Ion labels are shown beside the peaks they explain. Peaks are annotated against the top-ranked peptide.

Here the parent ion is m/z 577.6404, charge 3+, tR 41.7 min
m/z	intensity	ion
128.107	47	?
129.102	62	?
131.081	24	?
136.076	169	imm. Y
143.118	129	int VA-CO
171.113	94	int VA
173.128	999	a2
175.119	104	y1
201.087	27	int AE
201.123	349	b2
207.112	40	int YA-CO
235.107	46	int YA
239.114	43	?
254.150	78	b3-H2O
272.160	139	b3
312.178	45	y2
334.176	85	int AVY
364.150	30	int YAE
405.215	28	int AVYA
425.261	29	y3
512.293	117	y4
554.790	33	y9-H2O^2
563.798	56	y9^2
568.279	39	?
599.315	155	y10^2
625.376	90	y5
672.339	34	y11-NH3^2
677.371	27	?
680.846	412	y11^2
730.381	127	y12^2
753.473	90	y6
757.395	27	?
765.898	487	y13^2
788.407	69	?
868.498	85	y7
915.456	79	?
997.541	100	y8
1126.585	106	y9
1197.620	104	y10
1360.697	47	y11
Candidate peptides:
- TVAVYAEEDKLSLHR (confidence 99%)
Modifications: none
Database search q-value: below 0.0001
Organism: Paracoccus denitrificans
Order not fixed by the main ion series: T1-V2

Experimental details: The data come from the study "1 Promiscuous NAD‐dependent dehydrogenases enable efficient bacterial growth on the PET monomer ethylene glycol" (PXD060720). Taxon: Paracoccus denitrificans SD1. The study asks which enzymes let Paracoccus denitrificans grow on the PET monomer ethylene glycol. Label-free whole-cell proteomics compared cells grown on ethylene glycol with cells grown on glyoxylate, and also profiled laboratory-evolved strains grown on ethylene glycol. Sample details: material: cells. The protease here was trypsin. Fragmentation: HCD; instrument: Orbitrap Exploris 480.